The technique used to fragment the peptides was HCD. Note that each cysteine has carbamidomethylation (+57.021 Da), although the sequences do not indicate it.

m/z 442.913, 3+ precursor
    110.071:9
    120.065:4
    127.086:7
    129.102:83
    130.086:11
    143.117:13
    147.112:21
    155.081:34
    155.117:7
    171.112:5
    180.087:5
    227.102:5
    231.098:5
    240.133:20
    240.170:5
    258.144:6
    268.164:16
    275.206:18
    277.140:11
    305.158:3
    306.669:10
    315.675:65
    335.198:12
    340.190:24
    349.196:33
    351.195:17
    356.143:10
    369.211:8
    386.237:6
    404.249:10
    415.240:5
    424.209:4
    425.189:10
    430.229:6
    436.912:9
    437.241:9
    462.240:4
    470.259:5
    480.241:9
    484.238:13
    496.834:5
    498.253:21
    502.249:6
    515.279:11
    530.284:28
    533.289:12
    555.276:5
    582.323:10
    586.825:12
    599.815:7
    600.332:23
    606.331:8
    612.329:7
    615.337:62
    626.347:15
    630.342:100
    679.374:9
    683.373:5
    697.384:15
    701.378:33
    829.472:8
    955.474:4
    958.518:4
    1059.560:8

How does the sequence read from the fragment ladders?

Given a precursor m/z of 442.913 and a charge of 3+, the neutral mass equals 1325.717 Da.

y series, read from the C-terminus, starting from water plus a proton (19.018):
y1 147.112: +128.094 = K
y2 275.206: +128.094 = K
y3 404.249: +129.043 = E
y4 533.289: +129.040 = E
y5 630.342: +97.053 = P
y6 701.378: +71.036 = A
y7 829.472: +128.094 = K
y8 958.518: +129.046 = E
y9 1059.560: +101.042 = T
From the last y ion to the whole peptide (MH+): 267.16 = a stretch of undetermined residues

Reading from the N-terminal end, the b series starts at a proton (1.007):
b2 155.081: +154.074 = perhaps G + P (order unknown)
b3 268.164: +113.083 = L/I
b4 369.211: +101.047 = T
b5 498.253: +129.042 = E
b6 626.347: +128.094 = K
b7 697.384: +71.037 = A

Sequence with mass gaps: [154.074]LTEKAPEEKK. Each L may be isoleucine.

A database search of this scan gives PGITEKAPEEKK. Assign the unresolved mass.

PG weighs 154.074, for the gap of 154.074.
The whole peptide comes to 1325.719 Da, against 1325.717 measured.

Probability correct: 99%
Fragment assignments:
- y(1), 147.112
- y(2), 275.206
- y(3), 404.249
- y(4), 533.289
- y(5), 630.342
- y(5)²⁺, 315.675
- y(6), 701.378
- y(6)²⁺, 351.195
- y(7), 829.472
- y(7)²⁺, 415.240
- y(8), 958.518
- y(9), 1059.560
- y(9)²⁺, 530.284
- y(10)²⁺, 586.825
- y(11)²⁺, 615.337
- b(2), 155.081
- b(3), 268.164
- b(4), 369.211
- b(5), 498.253
- b(6), 626.347
- b(7), 697.384
- b(7)²⁺, 349.196
- b(9)²⁺, 462.240
- y(1)-H2O, 129.102
- y(1)-NH3, 130.086
- y(3)-H2O, 386.237
- y(4)-H2O, 515.279
- y(4)-H2O²⁺, 258.144
- y(5)-H2O, 612.329
- y(5)-H2O²⁺, 306.669
- y(6)-H2O, 683.373
- y(11)-H2O²⁺, 606.331
- b(5)-H2O, 480.241
- b(7)-H2O, 679.374
- b(7)-H2O²⁺, 340.190
- a(2), 127.086
- a(3), 240.170
- a(5), 470.259
- precursor-H2O³⁺, 436.912
- internal-GI-CO, 143.117
- internal-GI, 171.112
- internal-PE, 227.102
- internal-TE, 231.098
- internal-PEE, 356.143
- internal-TEKA, 430.229
- internal-PEEK, 484.238